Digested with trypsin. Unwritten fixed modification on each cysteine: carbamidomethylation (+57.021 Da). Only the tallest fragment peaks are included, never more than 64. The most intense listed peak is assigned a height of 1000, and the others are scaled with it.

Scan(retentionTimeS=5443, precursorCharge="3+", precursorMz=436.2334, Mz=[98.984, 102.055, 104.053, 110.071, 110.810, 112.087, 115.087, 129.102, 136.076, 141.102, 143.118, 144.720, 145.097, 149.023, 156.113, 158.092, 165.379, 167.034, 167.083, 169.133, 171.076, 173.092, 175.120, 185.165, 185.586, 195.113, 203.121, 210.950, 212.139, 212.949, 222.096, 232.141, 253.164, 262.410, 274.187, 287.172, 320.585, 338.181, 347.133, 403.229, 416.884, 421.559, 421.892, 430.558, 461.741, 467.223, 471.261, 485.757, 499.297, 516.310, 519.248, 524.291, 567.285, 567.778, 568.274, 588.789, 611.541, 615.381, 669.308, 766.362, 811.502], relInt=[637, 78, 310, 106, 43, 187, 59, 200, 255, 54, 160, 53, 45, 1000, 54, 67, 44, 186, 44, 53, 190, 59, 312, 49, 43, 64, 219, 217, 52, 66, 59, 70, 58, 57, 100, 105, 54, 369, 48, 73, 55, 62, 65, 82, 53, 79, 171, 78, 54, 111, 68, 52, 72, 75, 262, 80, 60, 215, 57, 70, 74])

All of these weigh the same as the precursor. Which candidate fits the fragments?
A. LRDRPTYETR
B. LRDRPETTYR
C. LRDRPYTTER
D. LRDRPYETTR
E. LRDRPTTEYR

Answer: E

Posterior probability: 99%
Peak annotations: 175.12 (y1 +R), 338.18 (y2 +Y), 467.22 (y3 +E), 568.27 (y4 +T), 669.31 (y5 +T), 766.36 (y6 +P), 461.74 (y7^2 +R), 519.25 (y8^2 +D), 158.09 (y1-17), 588.79 (y9-17^2), 253.16 (b2-17), 524.29 (b4-17), 430.56 (precursor-17^3), 102.06 (imm(E)), 112.09 (imm(R-17)), 136.08 (imm(Y))